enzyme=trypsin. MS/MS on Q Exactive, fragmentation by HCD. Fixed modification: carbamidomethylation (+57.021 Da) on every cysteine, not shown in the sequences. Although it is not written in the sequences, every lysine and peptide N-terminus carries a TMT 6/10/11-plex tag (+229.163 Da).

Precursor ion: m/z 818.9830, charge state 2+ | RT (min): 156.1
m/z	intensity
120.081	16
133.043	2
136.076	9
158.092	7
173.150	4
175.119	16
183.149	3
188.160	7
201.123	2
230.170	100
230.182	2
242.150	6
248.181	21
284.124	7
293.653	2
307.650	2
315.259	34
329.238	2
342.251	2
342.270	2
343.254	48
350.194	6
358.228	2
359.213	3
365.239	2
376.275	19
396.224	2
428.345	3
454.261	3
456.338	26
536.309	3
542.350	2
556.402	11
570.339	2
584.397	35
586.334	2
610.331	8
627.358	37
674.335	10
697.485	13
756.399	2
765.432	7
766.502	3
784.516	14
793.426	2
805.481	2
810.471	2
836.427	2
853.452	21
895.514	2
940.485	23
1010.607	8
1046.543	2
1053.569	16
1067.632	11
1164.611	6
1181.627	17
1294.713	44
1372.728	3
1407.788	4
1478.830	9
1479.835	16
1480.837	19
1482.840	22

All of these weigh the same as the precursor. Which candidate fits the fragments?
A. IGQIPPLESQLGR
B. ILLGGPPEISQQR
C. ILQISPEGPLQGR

Pick C, ILQISPEGPLQGR. Matched ions (b and y): 3 for A, 5 for B and 16 for C.

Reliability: 0.99
Fragment matches: y1 at 175.119; y5 at 570.339; y6 at 627.358; y7 at 756.399; y8 at 853.452; y9 at 940.485; y10 at 1053.569; y11 at 1181.627; y12 at 1294.713; b1 at 343.254; b2 at 456.338; b3 at 584.397; b4 at 697.485; b5 at 784.516; b7 at 1010.607; b8 at 1067.632; y1-NH3 at 158.092; y6-NH3 at 610.331; y8-NH3 at 836.427; y11-NH3 at 1164.611; b5-H2O at 766.502; a1 at 315.259; a2 at 428.345; a3 at 556.402; p-NH3²⁺ at 810.471; internal-IS at 201.123; internal-LQ at 242.150; internal-PEG at 284.124; internal-GPLQ at 396.224; cleaved tag at 230.170